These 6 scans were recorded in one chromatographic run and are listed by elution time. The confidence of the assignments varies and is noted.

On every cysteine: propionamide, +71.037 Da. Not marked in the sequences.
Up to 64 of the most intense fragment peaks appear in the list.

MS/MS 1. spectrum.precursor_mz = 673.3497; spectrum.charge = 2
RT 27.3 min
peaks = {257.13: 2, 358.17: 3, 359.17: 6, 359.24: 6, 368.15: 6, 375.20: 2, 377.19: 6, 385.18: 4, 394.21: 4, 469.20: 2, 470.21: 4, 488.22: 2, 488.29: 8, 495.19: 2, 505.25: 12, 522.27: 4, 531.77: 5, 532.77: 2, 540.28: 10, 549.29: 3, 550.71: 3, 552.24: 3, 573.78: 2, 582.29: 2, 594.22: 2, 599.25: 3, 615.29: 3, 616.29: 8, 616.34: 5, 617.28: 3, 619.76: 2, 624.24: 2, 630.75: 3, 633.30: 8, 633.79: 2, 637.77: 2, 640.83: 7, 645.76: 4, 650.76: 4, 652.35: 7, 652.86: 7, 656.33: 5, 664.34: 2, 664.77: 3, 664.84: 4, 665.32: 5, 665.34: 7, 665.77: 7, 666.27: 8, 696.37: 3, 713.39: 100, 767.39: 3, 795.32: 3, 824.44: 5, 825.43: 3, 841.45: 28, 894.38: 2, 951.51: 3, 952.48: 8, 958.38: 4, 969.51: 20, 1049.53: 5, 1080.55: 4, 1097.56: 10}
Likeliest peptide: FTQQQPQELAR - firm, 99%
Explained peaks:
mz,ion
257.13,int(QQ)
358.17,int(TQQ)
359.17,b3-H2O
359.24,y3
377.19,b3
385.18,int(QQQ)
488.22,b4-NH3
488.29,y4
540.28,y9-H2O^2
549.29,y9^2
615.29,b5-H2O
616.34,y5
633.30,b5
664.34,parent-H2O^2
664.84,parent-NH3^2
665.34,parent-NH3^2 isotope
696.37,y6-NH3
713.39,y6
824.44,y7-NH3
841.45,y7
951.51,y8-H2O
952.48,y8-NH3
969.51,y8
1080.55,y9-NH3
1097.56,y9

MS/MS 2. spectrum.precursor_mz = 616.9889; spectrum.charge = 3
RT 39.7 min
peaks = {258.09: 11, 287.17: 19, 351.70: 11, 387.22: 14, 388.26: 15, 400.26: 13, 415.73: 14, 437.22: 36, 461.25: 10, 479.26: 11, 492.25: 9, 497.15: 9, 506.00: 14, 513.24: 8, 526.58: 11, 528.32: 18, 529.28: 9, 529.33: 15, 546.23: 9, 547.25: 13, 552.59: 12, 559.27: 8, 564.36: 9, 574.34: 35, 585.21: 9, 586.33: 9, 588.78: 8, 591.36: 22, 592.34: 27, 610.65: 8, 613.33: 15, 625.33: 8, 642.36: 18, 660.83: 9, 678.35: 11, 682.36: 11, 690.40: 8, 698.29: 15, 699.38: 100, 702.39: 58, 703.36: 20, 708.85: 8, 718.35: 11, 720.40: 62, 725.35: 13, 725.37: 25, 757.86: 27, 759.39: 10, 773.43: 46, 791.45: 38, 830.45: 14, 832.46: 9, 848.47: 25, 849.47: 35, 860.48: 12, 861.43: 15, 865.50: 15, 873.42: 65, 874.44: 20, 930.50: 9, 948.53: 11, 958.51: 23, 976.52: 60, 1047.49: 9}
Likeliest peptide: EIVHIQAGQCGNQIGT(-h2o)K - good, 85%; or something unlisted - speculative, 15%
Explained peaks:
mz,ion
287.17,y3
351.70,b6-H2O^2
387.22,b7-H2O^2
400.26,y4
415.73,b8-H2O^2
437.22,y8^2
461.25,b4-H2O
479.26,b4
492.25,y9-H2O^2
528.32,y5
574.34,b5-H2O
592.34,b5
625.33,y6-NH3
642.36,y6
682.36,y7-NH3
699.38,y7
702.39,b6-H2O
720.40,b6
725.35,b13^2
773.43,b7-H2O
791.45,b7
830.45,b8-H2O
848.47,b8
873.42,y8
958.51,b9-H2O
976.52,b9

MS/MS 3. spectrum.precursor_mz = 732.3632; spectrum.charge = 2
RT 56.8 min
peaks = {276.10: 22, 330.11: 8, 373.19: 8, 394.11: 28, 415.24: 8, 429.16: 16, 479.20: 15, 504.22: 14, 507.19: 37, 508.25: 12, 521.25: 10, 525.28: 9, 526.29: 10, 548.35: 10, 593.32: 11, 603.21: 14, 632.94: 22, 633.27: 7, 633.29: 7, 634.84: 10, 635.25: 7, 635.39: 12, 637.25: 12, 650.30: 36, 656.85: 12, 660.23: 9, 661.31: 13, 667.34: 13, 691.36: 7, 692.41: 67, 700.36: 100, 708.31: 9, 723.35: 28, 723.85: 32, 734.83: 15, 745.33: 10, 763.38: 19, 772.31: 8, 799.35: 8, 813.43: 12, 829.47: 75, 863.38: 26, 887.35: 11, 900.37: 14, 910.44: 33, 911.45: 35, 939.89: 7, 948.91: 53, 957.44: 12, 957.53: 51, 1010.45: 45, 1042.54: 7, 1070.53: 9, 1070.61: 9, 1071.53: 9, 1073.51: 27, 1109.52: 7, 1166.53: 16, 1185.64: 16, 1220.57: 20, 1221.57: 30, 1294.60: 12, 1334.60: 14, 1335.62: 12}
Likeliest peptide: M(ox)MDLQHGSLFLR - fair, 75%; or MM(ox)DLQHGSLFLR - speculative, 25%
Explained peaks (top candidate):
mz,ion
330.11,b3-CH4SO
394.11,b3
415.24,y7^2
479.20,a4
507.19,b4
548.35,y4
593.32,y10^2
635.25,b5
635.39,y5
692.41,y6
700.36,parent-CH4SO^2
708.31,b6-CH4SO
723.35,parent-H2O^2
723.85,parent-NH3^2
772.31,b6
829.47,y7
957.53,y8
1070.61,y9
1185.64,y10

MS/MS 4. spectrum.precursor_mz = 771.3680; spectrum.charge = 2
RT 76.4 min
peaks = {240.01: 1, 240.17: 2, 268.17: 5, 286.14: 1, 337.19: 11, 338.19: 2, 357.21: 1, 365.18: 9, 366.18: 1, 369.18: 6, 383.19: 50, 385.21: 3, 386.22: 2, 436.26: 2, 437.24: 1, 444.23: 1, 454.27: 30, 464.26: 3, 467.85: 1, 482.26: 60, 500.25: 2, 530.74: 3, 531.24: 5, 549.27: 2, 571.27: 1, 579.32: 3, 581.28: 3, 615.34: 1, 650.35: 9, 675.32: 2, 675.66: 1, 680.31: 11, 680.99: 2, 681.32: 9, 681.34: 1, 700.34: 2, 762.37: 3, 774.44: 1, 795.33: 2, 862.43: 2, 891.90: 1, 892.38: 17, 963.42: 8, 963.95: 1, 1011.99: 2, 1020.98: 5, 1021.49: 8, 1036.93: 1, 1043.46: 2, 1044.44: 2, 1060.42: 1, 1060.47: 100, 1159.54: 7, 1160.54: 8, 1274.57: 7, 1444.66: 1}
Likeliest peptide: PGIDVPAPDMSTGER - firm, 99%
Explained peaks:
mz,ion
240.17,a3
268.17,b3
286.14,int(GID)
365.18,b4-H2O
383.19,b4
385.21,int(GIDV)
454.27,a5
464.26,b5-H2O
482.26,b5
530.74,y10^2
531.24,y5-H2O
549.27,y5
571.27,y11-H2O^2
579.32,b6
650.35,b7
680.31,y6
762.37,parent-H2O^2
795.33,y7
862.43,b9
892.38,y8
963.42,y9
1043.46,y10-NH3
1060.47,y10
1159.54,y11
1160.54,y11 isotope
1274.57,y12
1444.66,y14

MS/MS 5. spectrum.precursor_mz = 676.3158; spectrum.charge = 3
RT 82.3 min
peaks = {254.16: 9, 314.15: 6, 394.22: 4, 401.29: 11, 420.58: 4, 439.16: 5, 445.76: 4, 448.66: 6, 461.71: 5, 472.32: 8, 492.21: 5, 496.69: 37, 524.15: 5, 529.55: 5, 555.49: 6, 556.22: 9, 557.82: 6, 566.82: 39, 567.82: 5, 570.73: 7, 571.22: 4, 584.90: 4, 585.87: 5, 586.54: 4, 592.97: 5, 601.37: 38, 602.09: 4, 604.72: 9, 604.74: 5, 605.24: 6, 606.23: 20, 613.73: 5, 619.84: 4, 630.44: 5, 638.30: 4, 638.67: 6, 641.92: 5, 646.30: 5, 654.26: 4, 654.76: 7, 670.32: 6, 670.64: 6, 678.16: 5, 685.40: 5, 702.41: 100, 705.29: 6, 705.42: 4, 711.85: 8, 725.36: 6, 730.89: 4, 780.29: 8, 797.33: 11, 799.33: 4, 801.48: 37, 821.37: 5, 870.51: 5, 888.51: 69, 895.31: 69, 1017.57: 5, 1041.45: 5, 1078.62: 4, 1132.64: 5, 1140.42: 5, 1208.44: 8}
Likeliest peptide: RPS(ph)ANCDPFSVTEALIR - good, 95%
Explained peaks:
mz,ion
254.16,b2
394.22,b4-H3PO4
401.29,y3
439.16,b7-H2O^2
472.32,y4
496.69,b8^2
557.82,y10-H2O^2
566.82,y10^2
601.37,y5
604.72,b10-H2O^2
606.23,b5
613.73,b10^2
654.26,b11-H2O^2
654.76,b11-NH3^2
670.32,parent-H2O^3
670.64,parent-NH3^3
685.40,y6-NH3
702.41,y6
705.29,b12-NH3^2
780.29,b6
797.33,b7-H3PO4
801.48,y7
821.37,b15-H3PO4^2
870.51,y8-H2O
888.51,y8
895.31,b7
1017.57,y9-H2O
1041.45,b9-H3PO4
1132.64,y10
1208.44,b10-H2O

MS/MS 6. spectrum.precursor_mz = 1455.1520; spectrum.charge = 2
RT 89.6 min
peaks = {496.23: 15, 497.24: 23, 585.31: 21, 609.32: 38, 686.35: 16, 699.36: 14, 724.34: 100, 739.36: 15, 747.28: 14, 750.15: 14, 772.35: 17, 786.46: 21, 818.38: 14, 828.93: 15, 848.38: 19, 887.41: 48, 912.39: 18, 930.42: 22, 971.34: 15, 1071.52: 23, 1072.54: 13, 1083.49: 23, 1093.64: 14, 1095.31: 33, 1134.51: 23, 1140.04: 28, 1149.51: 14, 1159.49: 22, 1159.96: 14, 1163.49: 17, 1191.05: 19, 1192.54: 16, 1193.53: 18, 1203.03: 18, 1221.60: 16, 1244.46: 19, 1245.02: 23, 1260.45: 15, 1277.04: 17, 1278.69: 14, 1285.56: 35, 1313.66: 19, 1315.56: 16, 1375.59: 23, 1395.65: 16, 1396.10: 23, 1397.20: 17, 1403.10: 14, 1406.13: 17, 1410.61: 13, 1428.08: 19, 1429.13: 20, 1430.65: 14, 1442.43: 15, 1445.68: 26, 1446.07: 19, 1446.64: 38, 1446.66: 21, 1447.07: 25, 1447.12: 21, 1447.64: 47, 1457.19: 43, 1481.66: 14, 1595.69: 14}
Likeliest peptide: QLVENTDETYCIDNEALYDICFR - good, 85%; or something unlisted - speculative, 15%
Explained peaks:
mz,ion
496.23,y3
609.32,y4
724.34,y5
887.41,y6
912.39,b8-NH3
1071.52,y8
1163.49,y18^2
1193.53,b10
1446.64,parent-NH3^2
1595.69,b13

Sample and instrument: In terms of species, the sample is from Homo sapiens. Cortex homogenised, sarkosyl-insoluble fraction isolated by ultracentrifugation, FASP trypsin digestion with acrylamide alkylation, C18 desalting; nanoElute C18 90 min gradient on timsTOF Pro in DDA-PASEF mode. Sample conditions: material: cerebral cortex; clinical group: chronic traumatic encephalopathy; extract: sarkosyl-insoluble fraction. For digestion, trypsin was used. Mass spectrometer: timsTOF Pro.